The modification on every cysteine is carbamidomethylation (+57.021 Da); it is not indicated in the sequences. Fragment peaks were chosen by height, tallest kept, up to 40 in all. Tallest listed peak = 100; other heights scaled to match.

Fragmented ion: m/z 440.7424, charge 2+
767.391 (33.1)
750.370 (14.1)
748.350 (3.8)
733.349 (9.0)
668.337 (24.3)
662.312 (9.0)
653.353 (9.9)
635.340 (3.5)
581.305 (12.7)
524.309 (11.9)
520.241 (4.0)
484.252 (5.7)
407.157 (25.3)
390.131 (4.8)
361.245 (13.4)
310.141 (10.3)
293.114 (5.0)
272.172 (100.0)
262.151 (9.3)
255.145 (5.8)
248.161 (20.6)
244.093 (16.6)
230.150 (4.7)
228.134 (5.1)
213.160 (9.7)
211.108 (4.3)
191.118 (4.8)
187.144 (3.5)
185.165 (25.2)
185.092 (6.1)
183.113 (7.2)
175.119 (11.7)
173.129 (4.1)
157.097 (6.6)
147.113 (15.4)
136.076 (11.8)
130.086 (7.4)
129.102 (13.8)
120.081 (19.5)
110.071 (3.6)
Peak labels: y1 at 147.113, y2 at 248.161, y3 at 361.245, y4 at 524.309, y5 at 653.353, y6 at 767.391, b2 at 228.134, b4 at 520.241, y1-18 at 129.102, y1-17 at 130.086, y2-18 at 230.150, y5-18 at 635.340, y6-17 at 750.370, b2-17 at 211.108, NEY internal at 407.157, Imm-Y at 136.076
Interpretation: INEYLTK - confident
Modifications: none; Molecular formula: C40H65N9O13; Monoisotopic mass: 879.4702 Da; Share of listed intensity explained: 38%; Bond coverage: 6 of 6; Residues whose order the peaks leave open: none

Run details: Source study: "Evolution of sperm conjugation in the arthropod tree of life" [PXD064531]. Sample details: organism: Cuerna striata; material: spermatostyles (pooled from several males); extract: SDS-PAGE gel slice, in-gel tryptic digest; fraction: gel slice 2. The protein sample was treated with trypsin for digestion. Source instrument: Orbitrap Fusion Lumos.